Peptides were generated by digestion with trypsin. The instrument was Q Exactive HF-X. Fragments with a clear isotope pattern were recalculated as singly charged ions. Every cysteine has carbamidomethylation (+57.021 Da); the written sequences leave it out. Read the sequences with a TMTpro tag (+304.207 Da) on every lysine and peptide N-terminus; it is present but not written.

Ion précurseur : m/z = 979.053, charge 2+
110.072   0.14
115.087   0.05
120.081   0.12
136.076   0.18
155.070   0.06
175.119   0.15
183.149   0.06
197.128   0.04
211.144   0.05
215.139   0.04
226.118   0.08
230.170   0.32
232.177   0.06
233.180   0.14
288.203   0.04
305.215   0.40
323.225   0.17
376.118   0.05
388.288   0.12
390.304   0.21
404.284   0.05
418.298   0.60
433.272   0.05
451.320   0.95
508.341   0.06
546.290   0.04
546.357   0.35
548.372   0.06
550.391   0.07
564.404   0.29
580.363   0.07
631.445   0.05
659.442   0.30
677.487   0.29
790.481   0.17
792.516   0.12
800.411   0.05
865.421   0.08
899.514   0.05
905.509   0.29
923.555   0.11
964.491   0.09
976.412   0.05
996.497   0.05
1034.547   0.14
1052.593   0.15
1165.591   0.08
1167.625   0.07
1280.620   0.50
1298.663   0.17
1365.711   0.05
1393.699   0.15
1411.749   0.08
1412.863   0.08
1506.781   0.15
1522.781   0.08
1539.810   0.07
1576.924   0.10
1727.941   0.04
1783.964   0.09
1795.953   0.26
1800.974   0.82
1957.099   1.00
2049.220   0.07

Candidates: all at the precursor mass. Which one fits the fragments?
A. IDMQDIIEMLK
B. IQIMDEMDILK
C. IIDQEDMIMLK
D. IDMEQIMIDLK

IQIMDEMDILK, listed as B. Series b and y, matched ions: 6 for A, 20 for B, 6 for C and 10 for D.

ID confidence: 0.99
Identified fragments: y(1) at 451.320, y(2) at 564.404, y(3) at 677.487, y(4) at 792.516, y(5) at 923.555, y(6) at 1052.593, y(7) at 1167.625, y(8) at 1298.663, y(9) at 1411.749, y(10) at 1539.810, b(1) at 418.298, b(2) at 546.357, b(3) at 659.442, b(4) at 790.481, b(5) at 905.509, b(6) at 1034.547, b(7) at 1165.591, b(8) at 1280.620, b(9) at 1393.699, b(10) at 1506.781, y(10)-NH3 at 1522.781, a(1) at 390.304, a(3) at 631.445, a(9) at 1365.711, parent at 1957.099, MDE internal at 376.118, intact tag at 305.215